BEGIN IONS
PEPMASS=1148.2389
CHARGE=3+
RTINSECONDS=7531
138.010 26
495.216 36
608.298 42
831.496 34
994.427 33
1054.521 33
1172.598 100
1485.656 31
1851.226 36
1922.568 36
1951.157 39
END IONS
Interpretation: LDHELFQFTIETQTPLIEDPDEAGAAVSTVR
Confidence in the match: 60%
Close rivals: none
Precursor neutral mass: 3441.695 Da
What each peak is:
y12	1172.598
b4	495.216
b5	608.298

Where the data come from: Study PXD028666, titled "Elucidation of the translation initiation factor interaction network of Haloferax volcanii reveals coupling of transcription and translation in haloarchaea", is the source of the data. Sample: Haloferax volcanii. The study maps the protein-protein interaction network of archaeal translation initiation factors and RNA polymerase subunits in Haloferax volcanii. N-terminally His6-tagged baits were overproduced in deletion or wild-type strains, affinity isolated under high salt, and co-isolated proteins identified by LC-MS/MS, with DHFR-overproducing and empty-vector strains as negative controls, in three biological replicates. Nickel-chelating Sepharose affinity eluates dialyzed, trypsin digested, C18 desalted; nanoLC on 50 cm C18 column, Orbitrap Velos Pro, data-dependent CID or HCD MS/MS; Proteome Discoverer SEQUEST search. Recorded for this sample: material: cytoplasmic extract, nickel affinity eluate; extract: His6-tag co-affinity isolation, tryptic digest. The proteins were cleaved with trypsin. Spectra were acquired by HCD fragmentation; the instrument was LTQ Orbitrap Velos.